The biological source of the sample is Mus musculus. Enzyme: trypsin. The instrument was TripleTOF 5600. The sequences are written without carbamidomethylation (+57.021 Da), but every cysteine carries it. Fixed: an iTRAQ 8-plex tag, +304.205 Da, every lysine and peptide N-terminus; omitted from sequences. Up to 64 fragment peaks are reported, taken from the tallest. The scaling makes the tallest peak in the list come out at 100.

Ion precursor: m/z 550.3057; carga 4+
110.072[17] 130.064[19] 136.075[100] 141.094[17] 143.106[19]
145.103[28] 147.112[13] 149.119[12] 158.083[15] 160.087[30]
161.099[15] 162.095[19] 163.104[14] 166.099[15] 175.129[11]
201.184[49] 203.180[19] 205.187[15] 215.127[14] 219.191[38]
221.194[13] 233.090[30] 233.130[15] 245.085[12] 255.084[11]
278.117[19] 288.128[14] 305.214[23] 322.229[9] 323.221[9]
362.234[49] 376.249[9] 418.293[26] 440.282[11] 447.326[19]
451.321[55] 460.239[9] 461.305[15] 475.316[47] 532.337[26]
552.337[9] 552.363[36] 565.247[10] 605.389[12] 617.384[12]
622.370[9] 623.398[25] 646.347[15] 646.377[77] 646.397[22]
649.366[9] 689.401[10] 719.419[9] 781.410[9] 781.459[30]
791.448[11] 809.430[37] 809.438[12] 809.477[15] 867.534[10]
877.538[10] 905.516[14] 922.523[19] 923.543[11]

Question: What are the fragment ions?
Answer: 136.075 Imm-Y, 646.377 b4, 451.321 y1, 362.234 b1, 475.316 b2, 552.363 y2, 781.459 y5, 532.337 b3, 623.398 y3, 447.326 a2, 922.523 b6, 605.389 y3-H2O, 809.438 b5

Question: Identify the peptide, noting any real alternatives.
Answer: GLGNYLYNFASAATK (confidence 0.99)

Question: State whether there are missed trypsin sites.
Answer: Zero missed sites.

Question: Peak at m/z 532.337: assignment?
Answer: m/z: 532.337 | Ion: b3 | Description: the first 3 residues (GLG), charge 1+

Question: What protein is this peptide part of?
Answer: Synapse-associated protein 1 (Syap1, Q9D5V6), residues 70 to 84.

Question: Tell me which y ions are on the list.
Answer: y1, y2, y3 and y5.